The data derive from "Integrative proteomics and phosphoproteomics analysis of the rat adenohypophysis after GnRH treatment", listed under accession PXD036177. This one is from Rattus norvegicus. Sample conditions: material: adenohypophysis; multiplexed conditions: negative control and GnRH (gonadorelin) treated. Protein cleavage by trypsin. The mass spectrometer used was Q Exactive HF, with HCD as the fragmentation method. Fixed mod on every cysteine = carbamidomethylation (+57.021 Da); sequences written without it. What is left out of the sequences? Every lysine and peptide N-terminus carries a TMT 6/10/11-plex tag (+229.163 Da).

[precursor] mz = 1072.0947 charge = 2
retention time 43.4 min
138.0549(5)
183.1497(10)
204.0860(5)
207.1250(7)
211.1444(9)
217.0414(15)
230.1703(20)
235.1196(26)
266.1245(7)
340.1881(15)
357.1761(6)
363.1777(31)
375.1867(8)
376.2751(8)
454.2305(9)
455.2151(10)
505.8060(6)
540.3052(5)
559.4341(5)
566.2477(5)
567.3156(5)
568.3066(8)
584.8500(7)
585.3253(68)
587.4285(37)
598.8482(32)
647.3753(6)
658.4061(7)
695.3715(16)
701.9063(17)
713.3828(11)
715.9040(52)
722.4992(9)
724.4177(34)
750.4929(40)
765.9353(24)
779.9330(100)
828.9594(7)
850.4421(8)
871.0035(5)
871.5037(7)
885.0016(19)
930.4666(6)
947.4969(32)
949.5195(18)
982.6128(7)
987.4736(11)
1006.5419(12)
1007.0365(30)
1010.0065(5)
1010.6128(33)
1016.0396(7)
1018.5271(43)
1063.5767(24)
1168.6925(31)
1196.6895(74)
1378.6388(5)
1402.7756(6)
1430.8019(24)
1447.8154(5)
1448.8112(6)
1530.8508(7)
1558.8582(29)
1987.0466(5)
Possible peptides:
* KYPYWPHQPIENL - 99%
Modified residues: only the fixed ones
Molecular formula: C98[13C]8H153N21[15N]2O24
Precursor mass error: +3.8 ppm
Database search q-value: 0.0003
Source protein: ATP synthase peripheral stalk subunit d, mitochondrial (Atp5pd, P31399)
Location: 149-161
Taxon: Rattus norvegicus
Precursor neutral mass: 2142.175 Da
Residues whose order the peaks leave open: P3-Y4, P9-I10
Explained peaks: 183.15 is internal PI-CO, 207.13 is internal PH-CO, 211.14 is internal PI, 230.17 is cleaved tag, 235.12 is internal PH, 266.12 is internal HQ, 340.19 is internal PIE, 357.18 is y3-H2O+, 363.18 is internal PHQ, 375.19 is y3+, 454.23 is internal PIEN, 559.43 is a1+, 567.32 is y5-H2O+, 585.33 is y5+, 587.43 is b1+, 647.38 is b6++, 695.37 is y6-H2O+, 713.38 is y6+, 715.90 is b7++, 722.50 is a2+, 750.49 is b2+, 779.93 is b8++, 850.44 is y7+, 885.00 is b10++, 930.47 is y8-NH3+, 947.50 is y8+, 949.52 is b11++, 982.61 is a4+, 1006.54 is b12++, 1010.61 is b4+, 1063.58 is prec-NH3++, 1168.69 is a5+, 1196.69 is b5+, 1430.80 is b7+, 1558.86 is b8+